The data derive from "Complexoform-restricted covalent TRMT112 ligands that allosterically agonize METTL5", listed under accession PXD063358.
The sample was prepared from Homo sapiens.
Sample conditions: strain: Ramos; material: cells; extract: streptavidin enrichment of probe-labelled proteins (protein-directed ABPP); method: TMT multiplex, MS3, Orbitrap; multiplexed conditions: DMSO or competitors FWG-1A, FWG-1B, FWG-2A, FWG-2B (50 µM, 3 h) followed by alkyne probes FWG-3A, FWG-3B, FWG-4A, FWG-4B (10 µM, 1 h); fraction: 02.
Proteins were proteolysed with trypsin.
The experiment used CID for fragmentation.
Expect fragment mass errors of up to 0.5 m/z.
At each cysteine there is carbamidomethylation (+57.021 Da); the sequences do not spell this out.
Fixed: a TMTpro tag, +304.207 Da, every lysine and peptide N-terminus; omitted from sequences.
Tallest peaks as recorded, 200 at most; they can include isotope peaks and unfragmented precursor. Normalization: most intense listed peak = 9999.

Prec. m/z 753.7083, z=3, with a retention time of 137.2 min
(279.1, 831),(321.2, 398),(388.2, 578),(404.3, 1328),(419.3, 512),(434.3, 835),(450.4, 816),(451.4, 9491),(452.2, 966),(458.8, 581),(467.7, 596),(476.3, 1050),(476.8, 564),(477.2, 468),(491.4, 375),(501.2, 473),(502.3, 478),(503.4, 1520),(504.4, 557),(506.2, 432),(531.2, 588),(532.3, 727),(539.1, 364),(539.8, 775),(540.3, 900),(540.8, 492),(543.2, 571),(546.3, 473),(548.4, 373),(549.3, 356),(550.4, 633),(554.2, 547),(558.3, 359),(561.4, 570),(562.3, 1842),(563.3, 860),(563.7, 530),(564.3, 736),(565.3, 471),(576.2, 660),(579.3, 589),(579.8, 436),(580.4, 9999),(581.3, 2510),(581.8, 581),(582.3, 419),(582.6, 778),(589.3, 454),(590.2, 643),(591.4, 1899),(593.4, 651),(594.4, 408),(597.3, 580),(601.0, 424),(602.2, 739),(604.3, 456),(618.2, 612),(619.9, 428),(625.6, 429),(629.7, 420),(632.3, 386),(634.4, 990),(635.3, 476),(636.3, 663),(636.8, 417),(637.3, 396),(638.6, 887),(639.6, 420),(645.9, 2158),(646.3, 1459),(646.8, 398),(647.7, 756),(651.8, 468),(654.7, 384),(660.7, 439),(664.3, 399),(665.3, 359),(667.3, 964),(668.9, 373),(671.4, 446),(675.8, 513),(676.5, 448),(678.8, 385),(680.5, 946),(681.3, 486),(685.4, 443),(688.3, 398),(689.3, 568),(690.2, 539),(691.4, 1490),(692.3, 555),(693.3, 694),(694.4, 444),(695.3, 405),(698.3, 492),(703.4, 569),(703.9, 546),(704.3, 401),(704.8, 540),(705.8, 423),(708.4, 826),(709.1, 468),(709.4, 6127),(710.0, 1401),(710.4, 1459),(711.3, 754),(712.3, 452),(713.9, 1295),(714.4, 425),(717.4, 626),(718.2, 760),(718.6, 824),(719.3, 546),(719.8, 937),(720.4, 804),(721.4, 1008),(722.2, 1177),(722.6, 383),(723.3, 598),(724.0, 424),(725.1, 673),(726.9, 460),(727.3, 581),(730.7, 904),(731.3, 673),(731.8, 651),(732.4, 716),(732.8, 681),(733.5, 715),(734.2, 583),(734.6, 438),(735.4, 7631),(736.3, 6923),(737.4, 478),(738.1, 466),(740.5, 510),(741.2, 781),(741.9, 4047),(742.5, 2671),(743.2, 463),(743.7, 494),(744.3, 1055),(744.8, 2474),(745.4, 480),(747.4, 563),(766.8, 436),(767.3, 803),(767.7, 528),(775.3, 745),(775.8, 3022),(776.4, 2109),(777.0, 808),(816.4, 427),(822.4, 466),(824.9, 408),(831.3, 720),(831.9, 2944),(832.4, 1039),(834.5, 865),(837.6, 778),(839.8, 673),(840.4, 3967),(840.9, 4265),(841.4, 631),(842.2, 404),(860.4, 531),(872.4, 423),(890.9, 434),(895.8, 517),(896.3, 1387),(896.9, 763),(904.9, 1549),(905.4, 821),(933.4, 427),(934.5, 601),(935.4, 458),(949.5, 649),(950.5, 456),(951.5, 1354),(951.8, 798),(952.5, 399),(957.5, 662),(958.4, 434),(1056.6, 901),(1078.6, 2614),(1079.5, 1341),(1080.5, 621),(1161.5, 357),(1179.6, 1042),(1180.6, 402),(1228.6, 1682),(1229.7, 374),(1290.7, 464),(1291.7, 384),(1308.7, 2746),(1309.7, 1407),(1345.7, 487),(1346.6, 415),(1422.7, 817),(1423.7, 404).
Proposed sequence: VVDESDETENQEEK (almost certain, 99%)
Modifications: only the fixed ones
Chemical formula: C81[13C]14H153N19[15N]4O39
Calculated mass: 2258.1047 Da
Bonds covered: 12 of 13
From protein: WD repeat and HMG-box DNA-binding protein 1 (WDHD1, O75717)
Residues: 1086-1099
Ions assigned: 580.4 (y2) | 451.4 (y1) | 709.4 (y3) | 840.4 (b12²⁺) | 775.8 (b11²⁺) | 1308.7 (b9) | 1078.6 (b7) | 581.3 (y2 13C) | 645.9 (b9-H2O²⁺) | 591.4 (y7²⁺) | 562.3 (y2-H2O) | 904.9 (b13²⁺) | 503.4 (b2) | 691.4 (y3-H2O) | 1309.7 (b9 13C) | 951.5 (y5) | 1079.5 (b7 13C) | 404.3 (b1) | 476.3 (y5²⁺) | 1179.6 (b8) | 452.2 (y1 13C) | 834.5 (b5) | 563.3 (y2-H2O 13C) | 434.3 (y1-NH3) | 1422.7 (b10) | 837.6 (y4) | 949.5 (b6) | 747.4 (b4) | 504.4 (b2 13C) | 692.3 (y3-H2O 13C) | 950.5 (b6 13C) | 1423.7 (b10 13C) | 1180.6 (b8 13C)